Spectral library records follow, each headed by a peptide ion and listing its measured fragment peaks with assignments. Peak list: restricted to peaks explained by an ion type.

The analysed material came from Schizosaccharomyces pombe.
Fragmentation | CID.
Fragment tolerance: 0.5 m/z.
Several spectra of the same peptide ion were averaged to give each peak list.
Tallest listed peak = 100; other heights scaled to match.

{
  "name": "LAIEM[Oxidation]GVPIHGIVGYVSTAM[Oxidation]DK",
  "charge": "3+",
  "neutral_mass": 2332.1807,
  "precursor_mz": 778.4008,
  "peakList": [[480.30, 5.64, "y4"], [624.50, 14.61, "b12^2"], [668.30, 32.13, "y6"], [669.40, 7.47, "y6+i"], [674.20, 14.50, "b13^2"], [697.50, 12.66, "y13^2"], [702.40, 11.20, "b14^2 or a7"], [730.40, 35.33, "b7"], [731.40, 11.26, "b7+i"], [767.40, 23.95, "y7"], [768.40, 10.25, "y7+i"], [802.60, 100.00, "y15^2"], [833.70, 16.50, "b16^2"], [852.10, 5.80, "y16^2"], [877.10, 9.89, "b17^2"], [880.70, 22.51, "y17^2"], [930.50, 10.65, "y8"], [931.60, 5.73, "y8+i"], [954.20, 25.17, "y18^2 or b19-H2O^2"], [963.10, 7.49, "b19^2"], [987.40, 37.43, "y9"], [988.40, 12.08, "y9+i"], [1018.70, 25.46, "y19^2"], [1075.20, 13.10, "y20^2"], [1086.40, 20.25, "y10"], [1087.50, 7.26, "y10+i"]]
}
Confidence: high